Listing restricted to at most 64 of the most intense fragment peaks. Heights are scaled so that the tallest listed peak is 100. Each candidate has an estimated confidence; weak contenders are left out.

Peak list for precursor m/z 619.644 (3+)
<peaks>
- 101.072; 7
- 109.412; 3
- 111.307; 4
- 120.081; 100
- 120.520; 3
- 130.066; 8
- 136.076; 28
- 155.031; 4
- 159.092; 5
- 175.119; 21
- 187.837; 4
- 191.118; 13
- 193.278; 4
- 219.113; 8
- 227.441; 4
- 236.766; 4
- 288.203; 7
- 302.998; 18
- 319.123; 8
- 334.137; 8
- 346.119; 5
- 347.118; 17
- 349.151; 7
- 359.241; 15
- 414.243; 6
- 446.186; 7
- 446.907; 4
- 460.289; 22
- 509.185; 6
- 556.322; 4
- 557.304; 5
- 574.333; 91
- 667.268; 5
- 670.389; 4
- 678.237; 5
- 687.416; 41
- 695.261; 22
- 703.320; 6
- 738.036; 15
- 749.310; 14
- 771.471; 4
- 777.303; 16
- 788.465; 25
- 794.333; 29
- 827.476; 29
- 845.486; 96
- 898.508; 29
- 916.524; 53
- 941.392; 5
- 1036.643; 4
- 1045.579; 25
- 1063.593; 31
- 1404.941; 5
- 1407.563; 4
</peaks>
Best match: YGQC[+57.0215]WVFAGTLNTALR - 0.99
Elemental formula: C84H125N23O23S | Calculated monoisotopic mass: 1855.9039 Da | Bond coverage: 13 of 15 | Organism: Homo sapiens | Stretches of unproven order: Y1-Q3
Fragment assignments: {"imm(Q)": 101.072, "imm(F)": 120.081, "imm(Y)": 136.076, "imm(W)": 159.092, "y1": 175.119, "int FA-CO": 191.118, "int FA": 219.113, "y2": 288.203, "int C[+57.0215]W-CO": 319.123, "int GQC[+57.0215]": 346.119, "int C[+57.0215]W": 347.118, "b3": 349.151, "y3": 359.241, "y8-H2O++": 414.243, "int C[+57.0215]WV": 446.186, "y4": 460.289, "b4": 509.185, "y5-H2O": 556.322, "y5-NH3": 557.304, "y5": 574.333, "a5": 667.268, "y6-NH3": 670.389, "b5-NH3": 678.237, "y6": 687.416, "b5": 695.261, "b6-NH3": 777.303, "y7": 788.465, "b6": 794.333, "y8-H2O": 827.476, "y8": 845.486, "y9-H2O": 898.508, "y9": 916.524, "b7": 941.392, "y10-H2O": 1045.579, "y10": 1063.593}

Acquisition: The material is from Homo sapiens. Experimental condition: material: saliva; clinical group: healthy. Cleaved with trypsin. Fragmentation was done with HCD.